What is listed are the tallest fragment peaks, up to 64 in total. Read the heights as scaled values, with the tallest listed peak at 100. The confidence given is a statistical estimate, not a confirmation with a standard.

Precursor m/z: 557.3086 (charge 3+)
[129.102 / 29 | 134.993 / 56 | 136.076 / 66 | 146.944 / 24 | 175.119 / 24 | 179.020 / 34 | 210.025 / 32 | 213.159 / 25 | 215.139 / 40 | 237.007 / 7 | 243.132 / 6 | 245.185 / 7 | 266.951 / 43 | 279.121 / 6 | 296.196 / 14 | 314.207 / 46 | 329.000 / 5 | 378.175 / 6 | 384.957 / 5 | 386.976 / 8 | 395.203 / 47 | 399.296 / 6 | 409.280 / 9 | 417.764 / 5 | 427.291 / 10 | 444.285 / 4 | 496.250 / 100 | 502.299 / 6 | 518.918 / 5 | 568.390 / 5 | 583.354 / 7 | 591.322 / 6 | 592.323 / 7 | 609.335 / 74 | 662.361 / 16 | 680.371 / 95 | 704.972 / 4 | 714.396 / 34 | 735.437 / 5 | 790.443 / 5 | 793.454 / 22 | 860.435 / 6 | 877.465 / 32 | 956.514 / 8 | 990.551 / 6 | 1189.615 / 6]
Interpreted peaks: 175.119 -> y1; 395.203 -> y3; 496.250 -> y4; 609.335 -> y5; 680.371 -> y6; 793.454 -> y7; 956.514 -> y8; 583.354 -> b6; 714.396 -> b7; 877.465 -> b8; 990.551 -> b9; 378.175 -> y3-NH3; 591.322 -> y5-H2O; 662.361 -> y6-H2O; 860.435 -> b8-NH3; 215.139 -> internal LT; 136.076 -> imm Y
Candidate peptides: {"LKGNLGMYLALTGYR": "99%"}
Modifications: none
Molecular formula: C76H124N20O20S
Backbone bonds with an ion: 8 of 14
Residues the ladder does not order: L1-G6, G13-Y14

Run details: The sample originates from Caenorhabditis elegans. Sample details: material: whole worms; extract: tryptic digest of worm lysate. Enzymatic digestion was performed using trypsin. Acquisition was done on Q Exactive.